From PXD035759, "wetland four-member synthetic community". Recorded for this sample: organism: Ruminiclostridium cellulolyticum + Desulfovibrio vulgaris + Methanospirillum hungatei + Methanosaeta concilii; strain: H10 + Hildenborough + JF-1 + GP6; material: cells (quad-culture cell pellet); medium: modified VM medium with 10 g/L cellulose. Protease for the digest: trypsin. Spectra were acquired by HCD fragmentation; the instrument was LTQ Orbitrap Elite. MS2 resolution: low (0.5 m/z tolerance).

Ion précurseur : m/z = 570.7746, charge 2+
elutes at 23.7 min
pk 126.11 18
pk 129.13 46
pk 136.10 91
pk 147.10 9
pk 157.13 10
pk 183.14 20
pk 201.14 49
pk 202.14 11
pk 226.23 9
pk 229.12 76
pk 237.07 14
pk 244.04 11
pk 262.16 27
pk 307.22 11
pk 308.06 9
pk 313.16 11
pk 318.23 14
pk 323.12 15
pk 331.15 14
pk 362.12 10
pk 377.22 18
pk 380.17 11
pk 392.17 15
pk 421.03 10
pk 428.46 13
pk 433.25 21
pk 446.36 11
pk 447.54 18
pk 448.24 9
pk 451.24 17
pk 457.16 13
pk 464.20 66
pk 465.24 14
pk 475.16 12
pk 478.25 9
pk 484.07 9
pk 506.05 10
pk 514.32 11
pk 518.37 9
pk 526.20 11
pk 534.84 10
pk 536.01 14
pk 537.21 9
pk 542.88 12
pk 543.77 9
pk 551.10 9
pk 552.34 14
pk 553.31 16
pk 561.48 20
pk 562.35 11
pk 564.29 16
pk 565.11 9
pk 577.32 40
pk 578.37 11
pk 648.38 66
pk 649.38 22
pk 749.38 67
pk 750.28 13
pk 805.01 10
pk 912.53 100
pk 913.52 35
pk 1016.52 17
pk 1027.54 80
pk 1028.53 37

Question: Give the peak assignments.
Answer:
y2 +KD	262.16
y3 +D	377.22
y4 +S	464.20
y5 +I	577.32
y6 +A	648.38
y7 +T	749.38
y8 +Y	912.53
y9 +D	1027.54
y9²⁺	514.32
b2 +ID	229.12
b3 +Y	392.17
b5 +TA	564.29
b4-H2O	475.16
a2	201.14
imm(Y)	136.10
y5 isotope	578.37
y6 isotope	649.38
y7 isotope	750.28
y8 isotope	913.52
y9 isotope	1028.53

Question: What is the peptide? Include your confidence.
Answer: IDYTAISDKD
Probability: 0.99
Next best: none